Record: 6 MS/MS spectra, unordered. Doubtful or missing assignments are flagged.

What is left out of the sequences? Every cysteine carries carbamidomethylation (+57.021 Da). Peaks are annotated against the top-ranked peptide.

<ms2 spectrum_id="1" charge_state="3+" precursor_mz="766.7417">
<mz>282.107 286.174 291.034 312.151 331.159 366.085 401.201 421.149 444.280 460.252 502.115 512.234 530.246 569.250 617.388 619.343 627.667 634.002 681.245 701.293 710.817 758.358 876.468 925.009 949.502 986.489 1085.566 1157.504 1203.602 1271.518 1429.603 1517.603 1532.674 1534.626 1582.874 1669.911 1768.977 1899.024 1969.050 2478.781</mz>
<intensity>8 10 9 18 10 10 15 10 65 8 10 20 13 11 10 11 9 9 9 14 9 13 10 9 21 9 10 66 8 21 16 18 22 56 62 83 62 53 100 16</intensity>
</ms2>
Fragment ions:
mz,ion
444.28,y4
1582.87,y14
1669.91,y15 +S
1768.98,y16 +V
949.50,y17^2 +E
1969.05,y18 +A
401.20,b4
530.25,b5 +E
876.47,y16-NH3^2
312.15,b3-H2O
512.23,b5-H2O
Assignment: ESLAEVSPALHLLQNHDPISK
Chance of being right: 0.90
Close rivals: none found
Modifications: none | Monoisotopic mass: 2297.2016 Da | Precursor mass error: +0.7 ppm | Bonds covered: 6 of 20 | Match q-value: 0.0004 | Taxon: Mus musculus

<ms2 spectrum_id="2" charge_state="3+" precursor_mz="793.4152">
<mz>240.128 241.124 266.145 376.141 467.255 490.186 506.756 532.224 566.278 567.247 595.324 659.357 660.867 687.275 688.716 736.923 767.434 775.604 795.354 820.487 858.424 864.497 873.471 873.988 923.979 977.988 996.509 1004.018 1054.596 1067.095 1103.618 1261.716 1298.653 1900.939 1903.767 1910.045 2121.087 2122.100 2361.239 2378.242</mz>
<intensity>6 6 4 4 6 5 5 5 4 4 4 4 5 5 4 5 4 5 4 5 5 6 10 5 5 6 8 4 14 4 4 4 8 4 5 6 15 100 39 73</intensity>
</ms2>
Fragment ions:
mz,ion
820.49,y7
1261.72,y11
873.47,y15^2
2121.09,y18 +PDY
1004.02,y17-NH3^2
977.99,b17-NH3^2
2378.24,prec
Assignment: EKPDYYLHANLVDTALQFLK
Chance of being right: 0.60
Close rivals: none found

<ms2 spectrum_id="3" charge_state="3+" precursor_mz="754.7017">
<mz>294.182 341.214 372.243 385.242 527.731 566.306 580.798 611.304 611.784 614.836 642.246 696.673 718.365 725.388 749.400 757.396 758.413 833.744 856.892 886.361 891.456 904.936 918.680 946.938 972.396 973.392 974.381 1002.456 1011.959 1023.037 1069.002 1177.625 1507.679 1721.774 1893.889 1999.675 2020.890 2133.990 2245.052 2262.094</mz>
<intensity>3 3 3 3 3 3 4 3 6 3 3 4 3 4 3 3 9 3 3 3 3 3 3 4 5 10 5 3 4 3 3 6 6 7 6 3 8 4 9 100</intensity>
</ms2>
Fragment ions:
mz,ion
294.18,y2 +FK
972.40,y8
1721.77,y15
2020.89,y18 +EGI
2133.99,y19 +L
757.40,b7
1177.63,b11
904.94,b17^2
1002.46,y18-NH3^2
580.80,b11-NH3^2
2262.09,prec
Assignment: KLEGISEPVSHISGDVCCFK
Chance of being right: 0.90
Close rivals: none found
Modifications: only the fixed ones | Monoisotopic mass: 2261.0820 Da | Precursor mass error: +0.5 ppm | Bonds covered: 8 of 19 | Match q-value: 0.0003 | Taxon: Mus musculus

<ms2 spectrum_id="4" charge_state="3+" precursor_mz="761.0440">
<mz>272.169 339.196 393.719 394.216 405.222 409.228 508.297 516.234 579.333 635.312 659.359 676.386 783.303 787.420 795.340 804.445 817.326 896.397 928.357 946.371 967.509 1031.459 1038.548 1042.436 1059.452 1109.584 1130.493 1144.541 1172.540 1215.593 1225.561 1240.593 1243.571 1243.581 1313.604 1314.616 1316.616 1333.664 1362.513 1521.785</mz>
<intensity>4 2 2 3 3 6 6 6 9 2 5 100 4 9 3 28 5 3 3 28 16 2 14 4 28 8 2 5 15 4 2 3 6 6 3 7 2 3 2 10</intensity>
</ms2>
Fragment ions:
mz,ion
272.17,y2 +PR
409.23,y3 +H
508.30,y4 +V
579.33,y5 +A
676.39,y6 +P
804.45,y7 +Q
967.51,y8 +Y
1038.55,y9 +A
1109.58,y10 +A
817.33,b7
946.37,b8 +E
1059.45,b9 +I
1172.54,b10 +L
1243.58,b11 +A
1314.62,b12 +A
659.36,y6-NH3
787.42,y7-NH3
394.22,y7-NH3^2
928.36,b8-H2O
1225.56,b11-H2O
1031.46,a9
1144.54,a10
405.22,internal-PAVH
635.31,internal-PHSAEI
Assignment: YTCPHSAEILAAYQPAVHPR
Chance of being right: 0.99
Close rivals: none found
Modifications: only the fixed ones | Monoisotopic mass: 2280.1110 Da | Precursor mass error: -0.4 ppm | Bonds covered: 12 of 19 | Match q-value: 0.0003 | Taxon: Mus musculus

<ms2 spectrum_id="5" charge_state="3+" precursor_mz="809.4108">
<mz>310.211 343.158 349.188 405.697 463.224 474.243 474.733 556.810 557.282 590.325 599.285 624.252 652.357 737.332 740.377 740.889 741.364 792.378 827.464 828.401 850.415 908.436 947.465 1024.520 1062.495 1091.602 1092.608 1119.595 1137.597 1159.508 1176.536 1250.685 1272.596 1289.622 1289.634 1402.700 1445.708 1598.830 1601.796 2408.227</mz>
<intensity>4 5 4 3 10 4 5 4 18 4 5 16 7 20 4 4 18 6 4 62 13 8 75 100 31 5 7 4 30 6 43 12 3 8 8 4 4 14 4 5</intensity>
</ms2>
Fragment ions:
mz,ion
349.19,y3 +MAK
624.25,y5 +CD
737.33,y6 +L
850.42,y7 +I
947.47,y8 +P
474.24,y8^2
1062.50,y9 +D
1176.54,y10 +N
1289.62,y11 +L
1402.70,y12 +L
1598.83,y14 +PV
557.28,b4
741.36,b6 +PS
828.40,b7 +S
463.22,b8^2 +P
1024.52,b9 +V
1137.60,b10 +L
1250.69,b11 +L
740.38,b13^2 +ND
1159.51,y10-NH3
1272.60,y11-NH3
405.70,b7-H2O^2
908.44,b8-NH3
1119.60,b10-H2O
310.21,internal-PVL
343.16,internal-LND
599.29,internal-PILCD
Assignment: RWVDPSSPVLLNDPILCDMAK
Chance of being right: 0.99
Close rivals: none found
Modifications: only the fixed ones | Monoisotopic mass: 2425.2134 Da | Precursor mass error: -1.2 ppm | Bonds covered: 13 of 20 | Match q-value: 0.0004 | Taxon: Mus musculus

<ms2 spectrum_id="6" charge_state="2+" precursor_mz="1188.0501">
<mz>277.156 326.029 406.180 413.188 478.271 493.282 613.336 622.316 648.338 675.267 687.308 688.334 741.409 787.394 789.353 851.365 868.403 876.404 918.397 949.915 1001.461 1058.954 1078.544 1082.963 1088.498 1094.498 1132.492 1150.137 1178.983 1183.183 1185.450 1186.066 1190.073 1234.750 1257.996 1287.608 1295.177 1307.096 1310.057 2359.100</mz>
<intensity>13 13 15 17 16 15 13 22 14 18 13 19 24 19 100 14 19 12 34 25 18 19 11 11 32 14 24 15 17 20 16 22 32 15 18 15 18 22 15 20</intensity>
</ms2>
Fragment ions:
mz,ion
789.35,y6
918.40,y7 +E
1088.50,y9 +GL
949.92,y17^2
277.16,b2 +LY
787.39,b6
1287.61,b12
675.27,y5-NH3
622.32,b5-H2O
Assignment: LYVTYFGGDEAAGLEPDLECR
Chance of being right: 0.90
Close rivals: none found
Modifications: only the fixed ones | Monoisotopic mass: 2374.0787 Da | Precursor mass error: +2.9 ppm | Bonds covered: 6 of 20 | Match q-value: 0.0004 | Taxon: Mus musculus

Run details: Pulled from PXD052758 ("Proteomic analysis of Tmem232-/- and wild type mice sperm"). Sample origin: Mus musculus. Proteins were digested with trypsin. Acquisition was done on timsTOF Pro. Peaks come from MaxQuant's processed lists, in which most multiply charged fragments are given as 1+.